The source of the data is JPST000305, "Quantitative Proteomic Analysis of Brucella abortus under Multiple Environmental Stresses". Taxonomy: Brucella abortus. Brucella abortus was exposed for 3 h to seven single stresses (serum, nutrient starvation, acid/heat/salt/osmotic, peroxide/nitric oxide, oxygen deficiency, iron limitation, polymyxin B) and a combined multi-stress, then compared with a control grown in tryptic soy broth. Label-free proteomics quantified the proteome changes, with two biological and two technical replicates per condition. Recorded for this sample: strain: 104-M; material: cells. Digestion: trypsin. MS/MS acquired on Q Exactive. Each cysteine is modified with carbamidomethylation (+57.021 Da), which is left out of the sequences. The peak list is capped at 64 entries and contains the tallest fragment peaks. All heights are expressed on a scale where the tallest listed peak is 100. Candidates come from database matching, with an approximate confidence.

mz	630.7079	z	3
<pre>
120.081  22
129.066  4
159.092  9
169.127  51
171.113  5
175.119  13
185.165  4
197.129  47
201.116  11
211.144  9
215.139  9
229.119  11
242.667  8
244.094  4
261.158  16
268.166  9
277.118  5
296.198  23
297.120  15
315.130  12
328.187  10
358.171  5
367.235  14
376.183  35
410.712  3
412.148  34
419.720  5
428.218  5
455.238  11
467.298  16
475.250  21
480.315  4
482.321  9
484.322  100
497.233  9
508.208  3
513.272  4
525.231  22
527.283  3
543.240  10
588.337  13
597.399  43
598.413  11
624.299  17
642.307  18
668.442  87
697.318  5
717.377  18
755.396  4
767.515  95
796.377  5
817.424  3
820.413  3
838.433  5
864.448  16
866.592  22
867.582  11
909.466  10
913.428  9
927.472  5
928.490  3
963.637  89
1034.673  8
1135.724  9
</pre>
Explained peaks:
175.119: y1
484.322: y4
242.667: y4^2
597.399: y5
668.442: y6
767.515: y7
866.592: y8
963.637: y9
482.321: y9^2
1034.673: y10
1135.724: y11
315.130: b3
543.240: b5
642.307: b6
755.396: b7
927.472: b9
467.298: y4-NH3
297.120: b3-H2O
412.148: b4-H2O
525.231: b5-H2O
624.299: b6-H2O
838.433: b8-H2O
909.466: b9-H2O
171.113: int. VA
197.129: int. PV
211.144: int. LP
215.139: int. IT
229.119: int. DL
244.094: int. QD
268.166: int. APV
296.198: int. PVV
328.187: int. DLV
367.235: int. APVV
480.315: int. PVVAL
Hits:
* EGQDLVITAPVVALPLVR 99%
PTMs: none; Formula: C86H148N22O25; Monoisotopic mass: 1889.0986 Da; Precursor mass error: +1.7 ppm; Share of listed intensity explained: 71%; Backbone bonds with an ion: 12 of 17; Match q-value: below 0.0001; Protein's organism: Brucella abortus